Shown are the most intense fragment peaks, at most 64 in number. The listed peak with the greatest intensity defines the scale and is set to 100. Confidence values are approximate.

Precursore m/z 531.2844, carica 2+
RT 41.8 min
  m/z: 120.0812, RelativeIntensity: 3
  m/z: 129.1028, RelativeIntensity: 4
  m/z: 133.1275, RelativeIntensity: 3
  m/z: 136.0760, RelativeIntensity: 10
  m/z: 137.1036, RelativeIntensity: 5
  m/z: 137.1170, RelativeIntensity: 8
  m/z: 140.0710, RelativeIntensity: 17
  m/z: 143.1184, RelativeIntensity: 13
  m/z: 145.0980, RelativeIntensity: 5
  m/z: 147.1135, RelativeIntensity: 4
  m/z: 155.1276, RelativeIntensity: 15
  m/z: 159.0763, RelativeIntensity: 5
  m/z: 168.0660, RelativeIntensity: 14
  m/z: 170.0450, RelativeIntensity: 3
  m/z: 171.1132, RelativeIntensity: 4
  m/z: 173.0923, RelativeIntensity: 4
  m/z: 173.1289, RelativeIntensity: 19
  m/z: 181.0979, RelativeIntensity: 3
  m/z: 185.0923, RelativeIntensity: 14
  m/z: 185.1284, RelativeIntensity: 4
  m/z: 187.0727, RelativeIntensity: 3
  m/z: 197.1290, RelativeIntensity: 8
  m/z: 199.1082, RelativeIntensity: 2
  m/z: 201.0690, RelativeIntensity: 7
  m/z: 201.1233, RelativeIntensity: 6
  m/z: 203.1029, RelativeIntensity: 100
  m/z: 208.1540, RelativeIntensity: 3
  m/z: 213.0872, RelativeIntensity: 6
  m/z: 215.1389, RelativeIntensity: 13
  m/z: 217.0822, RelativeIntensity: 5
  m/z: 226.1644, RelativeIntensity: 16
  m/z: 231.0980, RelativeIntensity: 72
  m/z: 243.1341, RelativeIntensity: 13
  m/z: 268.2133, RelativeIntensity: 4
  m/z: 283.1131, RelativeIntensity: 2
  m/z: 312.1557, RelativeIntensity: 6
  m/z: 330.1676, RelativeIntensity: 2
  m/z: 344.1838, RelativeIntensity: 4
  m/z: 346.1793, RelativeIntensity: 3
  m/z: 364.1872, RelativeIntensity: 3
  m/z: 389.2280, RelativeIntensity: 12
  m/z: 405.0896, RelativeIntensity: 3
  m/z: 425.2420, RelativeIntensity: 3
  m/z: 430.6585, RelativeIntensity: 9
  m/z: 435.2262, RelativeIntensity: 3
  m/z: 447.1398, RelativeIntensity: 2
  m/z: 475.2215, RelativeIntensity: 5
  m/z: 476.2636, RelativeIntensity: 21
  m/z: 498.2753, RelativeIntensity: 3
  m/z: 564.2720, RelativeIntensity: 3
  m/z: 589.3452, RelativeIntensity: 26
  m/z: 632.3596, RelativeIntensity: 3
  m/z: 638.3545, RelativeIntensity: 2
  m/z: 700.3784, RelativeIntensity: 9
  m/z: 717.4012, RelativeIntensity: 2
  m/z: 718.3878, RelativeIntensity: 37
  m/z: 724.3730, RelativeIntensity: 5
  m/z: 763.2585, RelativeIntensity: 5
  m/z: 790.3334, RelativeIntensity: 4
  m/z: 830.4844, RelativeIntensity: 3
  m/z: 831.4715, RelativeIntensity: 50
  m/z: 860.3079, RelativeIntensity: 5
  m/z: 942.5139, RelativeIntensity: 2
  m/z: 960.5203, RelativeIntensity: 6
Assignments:
y1 +K[Label:13C(6)15N(2)] 155.13
y2 +A 226.16
y3 +Y 389.23
y4 +S 476.26
y5 +L 589.35
y6 +E 718.39
y7 +I 831.47
y8 +E 960.52
b2 +TE 231.10
b3 +I 344.18
y1-H2O 137.12
y2-H2O 208.15
y6-H2O 700.38
b2-H2O 213.09
a2 203.10
int(LS-CO) 173.13
int(LS) 201.12
int(EI-CO) 215.14
int(EI) 243.13
int(ELS-H2O) 312.16
int(ELS) 330.17
int(LSY-H2O) 346.18
int(LSY) 364.19
int(LSYA) 435.23
imm. Y 136.08
Suggested sequence: TEIELSYAK[Label:13C(6)15N(2)] (very high, 99%)
PTMs: a heavy SILAC label on K9 | Molecular formula: C41[13C]6H76N8[15N]2O17 | Calculated monoisotopic mass: 1060.5532 Da | Error: +1.0 ppm | Intensity explained: 70% | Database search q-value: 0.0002 | Protein match: Formin-binding protein 1 (FNBP1, Q96RU3) | Residues: 36-44 | Taxon: Homo sapiens

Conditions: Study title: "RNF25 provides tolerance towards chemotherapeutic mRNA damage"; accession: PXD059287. Sample from Homo sapiens. Conditions of this sample: strain: HAP1; material: cells; dose: 5 µM; time: 4 hours; extract: diGly (ubiquitin remnant) peptide enrichment. Cleaved with trypsin. The measurements used Q Exactive Plus as the mass spectrometer and HCD for fragmentation.